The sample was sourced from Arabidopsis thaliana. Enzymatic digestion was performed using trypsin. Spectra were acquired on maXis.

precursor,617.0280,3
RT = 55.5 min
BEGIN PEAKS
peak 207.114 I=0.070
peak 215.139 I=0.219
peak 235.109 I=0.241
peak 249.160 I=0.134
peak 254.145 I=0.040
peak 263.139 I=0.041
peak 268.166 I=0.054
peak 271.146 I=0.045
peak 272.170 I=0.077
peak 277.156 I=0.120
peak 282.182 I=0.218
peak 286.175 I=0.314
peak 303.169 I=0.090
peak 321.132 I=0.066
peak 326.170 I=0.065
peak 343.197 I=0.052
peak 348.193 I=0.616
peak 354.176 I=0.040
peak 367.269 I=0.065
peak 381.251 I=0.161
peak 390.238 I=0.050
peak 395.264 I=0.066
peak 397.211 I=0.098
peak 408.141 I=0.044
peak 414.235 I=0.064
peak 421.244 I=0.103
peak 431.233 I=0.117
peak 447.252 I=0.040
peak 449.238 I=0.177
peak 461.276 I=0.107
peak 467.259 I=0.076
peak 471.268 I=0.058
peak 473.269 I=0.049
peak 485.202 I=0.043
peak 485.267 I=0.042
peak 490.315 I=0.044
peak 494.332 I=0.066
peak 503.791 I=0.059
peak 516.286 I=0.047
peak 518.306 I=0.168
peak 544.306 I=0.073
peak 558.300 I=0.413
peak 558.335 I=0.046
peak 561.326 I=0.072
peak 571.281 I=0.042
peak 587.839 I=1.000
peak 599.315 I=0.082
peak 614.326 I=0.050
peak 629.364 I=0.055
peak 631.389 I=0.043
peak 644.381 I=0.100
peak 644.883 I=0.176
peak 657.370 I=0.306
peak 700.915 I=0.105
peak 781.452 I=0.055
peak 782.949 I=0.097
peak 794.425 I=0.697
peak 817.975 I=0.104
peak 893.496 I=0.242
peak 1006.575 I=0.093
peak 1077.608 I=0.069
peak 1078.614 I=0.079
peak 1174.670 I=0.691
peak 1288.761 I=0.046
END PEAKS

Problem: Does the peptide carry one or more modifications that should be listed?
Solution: Nope.

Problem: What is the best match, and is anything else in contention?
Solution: TLAYLLPALVHVSAQPR (0.99)

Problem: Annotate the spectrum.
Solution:
| m/z | ion |
|---|---|
| 207.114 | AY-CO internal |
| 215.139 | b2 |
| 235.109 | AY internal |
| 249.160 | YL-CO internal |
| 268.166 | b3-H2O |
| 272.170 | y2 |
| 277.156 | YL internal |
| 282.182 | LPA internal |
| 286.175 | b3 |
| 348.193 | LAY internal |
| 381.251 | PALV internal |
| 390.238 | YLL internal |
| 395.264 | LLPA internal |
| 421.244 | a4 |
| 431.233 | b4-H2O |
| 447.252 | y8^2 |
| 449.238 | b4 |
| 461.276 | LAYL internal |
| 471.268 | y4 |
| 503.791 | y9^2 |
| 518.306 | PALVH internal |
| 544.306 | b5-H2O |
| 558.300 | y5 |
| 587.839 | y11^2 |
| 644.381 | y12^2 |
| 657.370 | y6 |
| 700.915 | y13^2 |
| 794.425 | y7 |
| 817.975 | y15^2 |
| 893.496 | y8 |
| 1006.575 | y9 |
| 1077.608 | y10 |
| 1078.614 | y10 13C |
| 1174.670 | y11 |